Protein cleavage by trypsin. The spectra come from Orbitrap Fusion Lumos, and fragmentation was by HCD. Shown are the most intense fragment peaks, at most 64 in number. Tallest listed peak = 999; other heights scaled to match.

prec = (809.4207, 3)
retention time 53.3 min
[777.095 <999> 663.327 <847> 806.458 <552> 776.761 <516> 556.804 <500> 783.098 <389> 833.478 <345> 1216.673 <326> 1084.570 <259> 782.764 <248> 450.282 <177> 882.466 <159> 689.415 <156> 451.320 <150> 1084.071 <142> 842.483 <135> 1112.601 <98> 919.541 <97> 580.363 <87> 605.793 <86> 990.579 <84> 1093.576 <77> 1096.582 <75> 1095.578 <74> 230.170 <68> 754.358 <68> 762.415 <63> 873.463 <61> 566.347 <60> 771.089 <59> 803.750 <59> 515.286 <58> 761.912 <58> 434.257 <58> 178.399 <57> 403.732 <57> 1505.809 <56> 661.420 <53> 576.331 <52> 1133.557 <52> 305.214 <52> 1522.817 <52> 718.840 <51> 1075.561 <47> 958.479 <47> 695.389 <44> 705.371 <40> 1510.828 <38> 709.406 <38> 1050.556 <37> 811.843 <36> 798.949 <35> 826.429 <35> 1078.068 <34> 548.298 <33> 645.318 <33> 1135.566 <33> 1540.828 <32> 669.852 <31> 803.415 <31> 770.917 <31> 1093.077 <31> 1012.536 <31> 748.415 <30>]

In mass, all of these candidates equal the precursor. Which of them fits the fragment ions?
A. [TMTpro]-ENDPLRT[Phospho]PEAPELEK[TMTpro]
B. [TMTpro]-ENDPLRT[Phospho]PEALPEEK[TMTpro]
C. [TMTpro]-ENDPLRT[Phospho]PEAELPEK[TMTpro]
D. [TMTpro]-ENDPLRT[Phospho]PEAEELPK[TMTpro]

Answer: B, [TMTpro]-ENDPLRT[Phospho]PEALPEEK[TMTpro].

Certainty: very high
Peaks accounted for: 777.095 is prec-H3PO4^3 13C | 663.327 is b3 | 806.458 is y4 | 776.761 is prec-H3PO4^3 | 556.804 is b7-H3PO4^2 | 833.478 is y12-H3PO4^2 | 1216.673 is y8 | 882.466 is y12^2 | 451.320 is y1 | 1112.601 is b7-H3PO4 | 919.541 is y5 | 580.363 is y2 | 605.793 is b7^2 | 990.579 is y6 | 754.358 is b10^2 | 762.415 is b11-H3PO4^2 13C | 873.463 is b5 | 803.750 is prec-NH3^3 | 515.286 is b6^2 | 761.912 is b11-H3PO4^2 | 434.257 is b1 | 403.732 is y4^2 | 305.214 is cleaved tag | 1522.817 is b11-H3PO4 | 718.840 is b9^2 | 705.371 is b10-H3PO4^2 | 709.406 is y3 | 548.298 is b2 | 645.318 is b3-H2O | 669.852 is b9-H3PO4^2 | 803.415 is prec-H2O^3 | 1012.536 is b6-NH3